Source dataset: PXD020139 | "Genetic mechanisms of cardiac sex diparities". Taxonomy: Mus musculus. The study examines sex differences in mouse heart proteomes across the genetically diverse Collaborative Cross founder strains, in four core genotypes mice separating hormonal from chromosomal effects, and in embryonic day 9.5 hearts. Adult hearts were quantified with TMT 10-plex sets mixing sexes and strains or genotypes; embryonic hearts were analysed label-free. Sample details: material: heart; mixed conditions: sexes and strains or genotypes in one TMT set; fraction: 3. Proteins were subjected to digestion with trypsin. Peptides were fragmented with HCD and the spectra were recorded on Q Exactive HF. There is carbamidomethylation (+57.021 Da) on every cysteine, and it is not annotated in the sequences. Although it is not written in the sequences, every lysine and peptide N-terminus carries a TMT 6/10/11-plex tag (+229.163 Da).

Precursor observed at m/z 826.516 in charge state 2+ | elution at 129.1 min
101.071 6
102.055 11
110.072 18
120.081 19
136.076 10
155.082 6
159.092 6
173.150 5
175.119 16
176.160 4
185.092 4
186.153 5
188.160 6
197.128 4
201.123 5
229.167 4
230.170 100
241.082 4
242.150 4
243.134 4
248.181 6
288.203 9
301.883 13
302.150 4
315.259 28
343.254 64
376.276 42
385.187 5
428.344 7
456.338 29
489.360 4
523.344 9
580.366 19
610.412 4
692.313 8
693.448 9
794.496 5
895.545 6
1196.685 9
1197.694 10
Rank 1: LLPGFTTLGFK (0.99)
Modifications: only the fixed ones
Molecular formula: C75[13C]8H132N14[15N]2O18
Calculated monoisotopic mass: 1651.0115 Da
Backbone bonds with an ion: 9 of 10
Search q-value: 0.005
Source protein: Bromodomain-containing protein 9 (Brd9, Q3UQU0)
Protein positions: 362-372
Organism: Mus musculus
Identified fragments: 120.081 = imm. F; 155.082 = PG internal; 230.170 = intact tag; 302.150 = PGF internal; 315.259 = a1; 343.254 = b1; 376.276 = y1; 428.344 = a2; 456.338 = b2; 523.344 = y2; 580.366 = y3; 610.412 = b4; 693.448 = y4; 794.496 = y5; 895.545 = y6; 1196.685 = y9; 1197.694 = y9 iso1